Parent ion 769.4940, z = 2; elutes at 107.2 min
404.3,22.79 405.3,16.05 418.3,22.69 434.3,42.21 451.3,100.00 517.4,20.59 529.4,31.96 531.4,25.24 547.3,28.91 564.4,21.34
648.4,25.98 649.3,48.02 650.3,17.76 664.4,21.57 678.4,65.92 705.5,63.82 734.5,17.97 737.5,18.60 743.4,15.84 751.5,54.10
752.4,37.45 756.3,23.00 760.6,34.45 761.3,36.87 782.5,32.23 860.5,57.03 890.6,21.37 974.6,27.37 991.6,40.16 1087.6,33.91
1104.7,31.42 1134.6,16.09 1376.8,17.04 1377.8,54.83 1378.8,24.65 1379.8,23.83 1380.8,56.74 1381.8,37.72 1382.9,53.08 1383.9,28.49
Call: [+304.2071]-EITLVNLK[+304.2071] [99%]
Modifications: a TMTpro tag on the N-terminus and a TMTpro tag on K8; Molecular formula: C58[13C]14H126N12[15N]4O19; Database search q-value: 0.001; Protein's organism: Homo sapiens; Neutral mass: 1536.973 Da
Ions assigned:
mz,ion
434.3,b1
451.3,y1
529.4,b2-18
547.3,b2
564.4,y2
648.4,b3
678.4,y3
743.4,b4-18
760.6,precursor-18^2
860.5,b5
890.6,y5
974.6,b6
991.6,y6
1087.6,b7
1104.7,y7

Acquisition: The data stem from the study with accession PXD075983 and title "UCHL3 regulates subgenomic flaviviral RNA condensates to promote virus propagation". Species of origin: Homo sapiens. Experimental condition: strain: HEK293; material: streptavidin pulldown of cell lysate; extract: biotinylated proteins (BASU proximity labelling, streptavidin enrichment); mixed conditions: ZIKV sfRNA-BoxB or control RNA motif, Zika virus or mock infection. enzyme=trypsin. The spectra come from Q Exactive HF, and fragmentation was by CID. Fragment masses are of low resolution, good to about 0.5 m/z.